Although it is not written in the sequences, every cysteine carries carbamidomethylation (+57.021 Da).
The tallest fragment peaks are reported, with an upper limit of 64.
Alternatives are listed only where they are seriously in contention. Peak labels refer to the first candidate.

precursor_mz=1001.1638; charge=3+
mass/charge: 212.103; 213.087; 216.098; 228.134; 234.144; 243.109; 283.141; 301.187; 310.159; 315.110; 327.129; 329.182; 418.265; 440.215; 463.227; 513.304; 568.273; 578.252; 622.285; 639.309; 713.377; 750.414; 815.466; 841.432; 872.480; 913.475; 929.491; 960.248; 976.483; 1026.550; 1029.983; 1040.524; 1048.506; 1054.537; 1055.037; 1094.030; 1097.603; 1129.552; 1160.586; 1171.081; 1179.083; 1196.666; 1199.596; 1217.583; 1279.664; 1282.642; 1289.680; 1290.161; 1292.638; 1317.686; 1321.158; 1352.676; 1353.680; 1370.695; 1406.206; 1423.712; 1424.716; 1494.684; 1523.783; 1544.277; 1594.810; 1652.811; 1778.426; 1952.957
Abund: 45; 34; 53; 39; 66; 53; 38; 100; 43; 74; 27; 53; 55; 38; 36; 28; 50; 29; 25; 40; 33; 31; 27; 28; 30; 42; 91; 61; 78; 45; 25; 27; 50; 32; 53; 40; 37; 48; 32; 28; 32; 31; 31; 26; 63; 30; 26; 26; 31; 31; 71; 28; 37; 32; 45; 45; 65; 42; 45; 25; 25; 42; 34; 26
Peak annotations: y3 301.187, y19^2 976.483, y13 iso1 1424.716, y21^2 iso1 1055.037, y13 1423.712, b5-18 440.215, y12 iso1 1353.680, y21^2 1054.537, y12 1352.676
Call: LDAGTFGTMGVGPGFAVAAALFCRDFAPGK, uncertain
Observed mass: 3000.470 Da

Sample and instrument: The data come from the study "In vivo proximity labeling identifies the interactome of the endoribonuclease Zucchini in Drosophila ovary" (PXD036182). The sample derives from Drosophila melanogaster. Sample conditions: material: ovary; extract: streptavidin-enriched biotinylated peptides. The protein sample was treated with trypsin for digestion. The peptide ions were fragmented by HCD; the mass spectrometer was Orbitrap Eclipse.